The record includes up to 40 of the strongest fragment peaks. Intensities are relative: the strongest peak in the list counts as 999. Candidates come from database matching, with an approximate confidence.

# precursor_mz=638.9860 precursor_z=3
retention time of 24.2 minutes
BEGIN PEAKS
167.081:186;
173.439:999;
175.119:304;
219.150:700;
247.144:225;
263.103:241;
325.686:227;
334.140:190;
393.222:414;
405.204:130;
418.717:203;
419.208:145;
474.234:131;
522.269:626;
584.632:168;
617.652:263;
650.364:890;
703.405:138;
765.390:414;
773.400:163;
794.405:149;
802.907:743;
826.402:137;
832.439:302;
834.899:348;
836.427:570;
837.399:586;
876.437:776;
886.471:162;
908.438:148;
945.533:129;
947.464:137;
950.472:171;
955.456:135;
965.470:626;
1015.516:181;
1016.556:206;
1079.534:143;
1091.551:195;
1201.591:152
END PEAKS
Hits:
- VFTM[+15.9949]RDAIEADKEAFR (near certain)
Mods: oxidation on M4
Elemental formula: C83H131N23O27S
Calculated mass: 1913.9305 Da
Explained intensity: 74%
Backbone bonds with an ion: 10 of 15
Protein: Ornithine cyclodeaminase (CD630_05440, Q188Y6)
Location: 12-27
Protein's organism: Clostridioides difficile
Order taken from the database: T3-A7, A14-F15
Peak annotations: 175.119: y1 | 219.150: a2 | 247.144: b2 | 325.686: y5 2+ | 393.222: y3 | 418.717: y7 2+ | 419.208: b7 2+ | 474.234: y8-H2O 2+ | 522.269: y4 | 617.652: precursor-CH4SO 3+ | 650.364: y5 | 765.390: y6 | 773.400: b7-CH4SO | 802.907: y14-CH4SO 2+ | 826.402: y14-NH3 2+ | 834.899: y14 2+ | 836.427: y7 | 837.399: b7 | 876.437: y15-CH4SO 2+ | 908.438: y15 2+ | 947.464: y8-H2O | 950.472: b8 | 965.470: y8 | 1015.516: b9-CH4SO | 1079.534: b9 | 1201.591: b11-CH4SO

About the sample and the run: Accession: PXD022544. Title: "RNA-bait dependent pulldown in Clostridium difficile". Organism of origin: Clostridioides difficile 630. Sample details: strain: 630; material: cell lysate; extract: RNA-bait pull-down eluate (streptavidin beads). The digestion used trypsin. Instrument and fragmentation method: Orbitrap Fusion, HCD.